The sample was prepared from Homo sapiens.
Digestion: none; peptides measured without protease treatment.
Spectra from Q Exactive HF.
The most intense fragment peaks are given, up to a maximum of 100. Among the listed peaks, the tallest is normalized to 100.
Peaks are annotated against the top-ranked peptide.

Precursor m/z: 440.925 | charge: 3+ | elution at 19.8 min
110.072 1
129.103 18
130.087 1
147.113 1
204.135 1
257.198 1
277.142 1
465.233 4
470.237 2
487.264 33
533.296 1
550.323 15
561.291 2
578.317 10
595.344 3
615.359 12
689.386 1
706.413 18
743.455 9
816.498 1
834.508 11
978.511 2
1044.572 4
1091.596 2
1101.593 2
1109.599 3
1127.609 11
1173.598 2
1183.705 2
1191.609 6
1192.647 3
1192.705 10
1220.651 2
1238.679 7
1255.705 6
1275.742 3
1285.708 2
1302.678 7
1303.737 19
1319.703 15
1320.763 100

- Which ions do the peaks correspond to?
  487.264 (y4); 615.359 (y5 +K); 743.455 (y6 +K); 1183.705 (y10); 465.233 (b4); 578.317 (b5 +I); 706.413 (b6 +K); 834.508 (b7 +K); 470.237 (y4-NH3); 277.142 (b2-NH3); 561.291 (b5-NH3); 689.386 (b6-NH3); 816.498 (b7-H2O); 550.323 (a5); 1320.763 (p); 110.072 (imm H)

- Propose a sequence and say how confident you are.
  #1 HRNGIKKPRSQ (very strong)

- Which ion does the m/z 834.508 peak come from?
  For m/z 834.508, the assignment is b7: the first 7 residues (HRNGIKK), charge 1+.

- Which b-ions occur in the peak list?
  b4, b5, b6 and b7.